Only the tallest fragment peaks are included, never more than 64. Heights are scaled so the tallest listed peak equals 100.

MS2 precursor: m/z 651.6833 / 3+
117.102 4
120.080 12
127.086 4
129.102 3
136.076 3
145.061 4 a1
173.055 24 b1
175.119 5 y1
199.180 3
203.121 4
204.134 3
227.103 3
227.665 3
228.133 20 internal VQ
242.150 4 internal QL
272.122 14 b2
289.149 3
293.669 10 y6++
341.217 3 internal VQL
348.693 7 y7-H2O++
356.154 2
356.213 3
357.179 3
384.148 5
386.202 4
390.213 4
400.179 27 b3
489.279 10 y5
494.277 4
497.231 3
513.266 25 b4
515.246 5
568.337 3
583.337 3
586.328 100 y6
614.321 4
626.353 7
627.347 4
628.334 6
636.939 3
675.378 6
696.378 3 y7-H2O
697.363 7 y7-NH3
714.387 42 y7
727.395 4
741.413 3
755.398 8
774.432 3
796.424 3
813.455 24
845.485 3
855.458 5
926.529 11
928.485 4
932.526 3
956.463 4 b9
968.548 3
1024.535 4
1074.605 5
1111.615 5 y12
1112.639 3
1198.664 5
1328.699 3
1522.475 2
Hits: {"(+43.01)-EVQLVETGGGLIQPGGSLR": 0.90}
PTMs: carbamylation on the N-terminus
Chemical formula: C83H141N25O29
Calculated monoisotopic mass: 1952.0327 Da
Precursor error: -2.4 ppm
Cleavages seen: 10 of 18
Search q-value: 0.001
Neutral mass: 1952.028 Da
Residues the ladder does not order: V5-T7, G10-I12, G15-L18

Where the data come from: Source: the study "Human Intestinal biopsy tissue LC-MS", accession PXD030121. This sample is of Homo sapiens origin. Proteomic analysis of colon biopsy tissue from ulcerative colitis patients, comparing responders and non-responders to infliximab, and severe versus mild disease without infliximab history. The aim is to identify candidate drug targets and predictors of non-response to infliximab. Sample details: material: colon biopsy tissue; clinical group: severe ulcerative colitis; treatment: none (no infliximab history). Digestion enzyme: trypsin. Mass spectrometer: Orbitrap Exploris 480. Fragmentation method: HCD.